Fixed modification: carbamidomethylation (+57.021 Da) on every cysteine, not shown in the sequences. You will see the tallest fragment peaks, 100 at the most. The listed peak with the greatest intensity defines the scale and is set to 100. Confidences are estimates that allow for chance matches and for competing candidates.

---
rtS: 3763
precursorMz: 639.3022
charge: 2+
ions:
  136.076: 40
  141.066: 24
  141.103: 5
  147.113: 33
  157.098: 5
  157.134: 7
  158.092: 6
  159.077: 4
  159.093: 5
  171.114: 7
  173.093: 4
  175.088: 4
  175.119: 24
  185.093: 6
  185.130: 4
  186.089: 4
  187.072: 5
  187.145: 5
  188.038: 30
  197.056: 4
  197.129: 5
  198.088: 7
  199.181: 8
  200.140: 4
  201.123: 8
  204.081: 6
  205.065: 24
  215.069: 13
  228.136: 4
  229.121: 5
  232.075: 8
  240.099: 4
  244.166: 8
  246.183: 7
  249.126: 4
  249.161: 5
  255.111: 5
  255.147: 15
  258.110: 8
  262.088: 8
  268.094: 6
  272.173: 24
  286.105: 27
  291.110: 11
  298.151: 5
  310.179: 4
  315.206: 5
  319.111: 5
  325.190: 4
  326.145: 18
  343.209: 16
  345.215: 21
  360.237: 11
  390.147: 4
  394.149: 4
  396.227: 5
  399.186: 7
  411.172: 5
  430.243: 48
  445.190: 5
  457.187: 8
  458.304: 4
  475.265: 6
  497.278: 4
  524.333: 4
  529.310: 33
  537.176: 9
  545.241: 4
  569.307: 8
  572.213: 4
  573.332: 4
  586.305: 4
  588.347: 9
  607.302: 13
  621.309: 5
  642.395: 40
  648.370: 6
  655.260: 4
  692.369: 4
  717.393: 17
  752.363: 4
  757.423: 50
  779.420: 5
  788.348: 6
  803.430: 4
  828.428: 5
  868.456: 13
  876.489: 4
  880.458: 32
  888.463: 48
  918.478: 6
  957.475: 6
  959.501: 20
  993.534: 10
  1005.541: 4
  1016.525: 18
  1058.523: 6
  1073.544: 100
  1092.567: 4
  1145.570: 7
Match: GM(ox)GGAMDLVSAPR
Est. probability: 0.99
Could also be: none
Matched intensity: 50%
Bonds covered: 11 of 12
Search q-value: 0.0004
Source protein: Succinyl-CoA:3-ketoacid-coenzyme A transferase (A0A8R2C940)
Residues: 412-424
Measured neutral mass: 1276.590 Da
Residues whose order the peaks leave open: G1-M2
Assigned peaks: b2-CH4SO at 141.07; y1-NH3 at 158.09; int(SA) at 159.08; y1 at 175.12; int(GGA) at 186.09; b3-CH4SO at 198.09; int(DL-CO) at 201.12; b2 at 205.07; int(DL) at 229.12; b4-CH4SO at 255.11; y2-NH3 at 255.15; b3 at 262.09; y2 at 272.17; b4 at 319.11; b5-CH4SO at 326.15; y3 at 343.21; b5 at 390.15; y4 at 430.24; b6-CH4SO at 457.19; y5 at 529.31; b7-CH4SO at 572.21; p-CH4SO^2 at 607.30; y6 at 642.40; y7 at 757.42; y8 at 888.46; y9 at 959.50; y10 at 1016.53; y11 at 1073.54

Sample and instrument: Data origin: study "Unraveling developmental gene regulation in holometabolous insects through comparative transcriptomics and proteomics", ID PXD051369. Sample species: Bombyx mori. Experimental condition: material: whole animal; time: pupa, day 3 post-pupation; stage: pupa. The proteins were cleaved with trypsin. How were the spectra acquired? On Orbitrap Exploris 480, using HCD.